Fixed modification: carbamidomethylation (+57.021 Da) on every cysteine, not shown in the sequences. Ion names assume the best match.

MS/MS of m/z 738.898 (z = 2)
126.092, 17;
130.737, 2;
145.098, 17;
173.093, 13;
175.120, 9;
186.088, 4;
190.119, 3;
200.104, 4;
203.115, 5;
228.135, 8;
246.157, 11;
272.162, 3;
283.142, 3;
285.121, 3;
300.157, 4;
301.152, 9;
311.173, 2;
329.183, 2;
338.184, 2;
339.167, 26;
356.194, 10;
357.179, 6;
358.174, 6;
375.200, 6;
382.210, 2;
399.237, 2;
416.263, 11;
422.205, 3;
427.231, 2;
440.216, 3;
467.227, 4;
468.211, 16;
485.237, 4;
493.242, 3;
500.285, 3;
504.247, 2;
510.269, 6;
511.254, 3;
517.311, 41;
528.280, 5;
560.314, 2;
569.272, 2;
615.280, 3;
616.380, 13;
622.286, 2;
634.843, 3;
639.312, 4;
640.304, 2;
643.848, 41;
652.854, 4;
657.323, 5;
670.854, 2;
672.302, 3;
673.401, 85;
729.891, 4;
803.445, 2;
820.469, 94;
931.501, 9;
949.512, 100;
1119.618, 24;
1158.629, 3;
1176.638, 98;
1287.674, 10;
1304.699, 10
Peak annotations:
175.12 y1 +R
246.16 y2 +A
416.26 y3 +K(ac)
517.31 y4 +T
616.38 y5 +V
673.40 y6 +G
820.47 y7 +F
949.51 y8 +E
1119.62 y9 +K(ac)
560.31 y9²⁺
1176.64 y10 +G
1304.70 y11 +Q
652.85 y11²⁺
173.09 b2 +TA
301.15 b3 +Q
358.17 b4 +G
528.28 b5 +K(ac)
657.32 b6 +E
399.24 y3-NH3
500.29 y4-NH3
803.45 y7-NH3
931.50 y8-H2O
1158.63 y10-H2O
1287.67 y11-NH3
643.85 y11-H2O²⁺
283.14 b3-H2O
510.27 b5-H2O
511.25 b5-NH3
639.31 b6-H2O
422.21 b8-H2O²⁺
145.10 a2
729.89 prec-H2O²⁺
186.09 int(QG)
200.10 int(AQ)
228.14 int(GK(ac))
272.16 int(TK(ac))
300.16 int(K(ac)E)
339.17 int(GK(ac)E-H2O)
356.19 int(QGK(ac))
357.18 int(GK(ac)E)
427.23 int(AQGK(ac))
485.24 int(QGK(ac)E)
504.25 int(GK(ac)EF)
126.09 K(ac)-NH3 immonium
Peptide call: TAQGK(ac)EFGVTK(ac)AR (90%)
Formula: C64H105N19O21
Intensity explained: 91%
Bonds covered: 11 of 12
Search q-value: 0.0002
Residues the ladder does not order: T1-A2

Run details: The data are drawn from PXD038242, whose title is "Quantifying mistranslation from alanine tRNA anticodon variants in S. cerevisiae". Biological source: Saccharomyces cerevisiae. Experimental condition: material: cells; medium: medium lacking leucine and uracil. The sample was digested using trypsin. The peptide ions were fragmented by HCD; the mass spectrometer was Orbitrap Eclipse.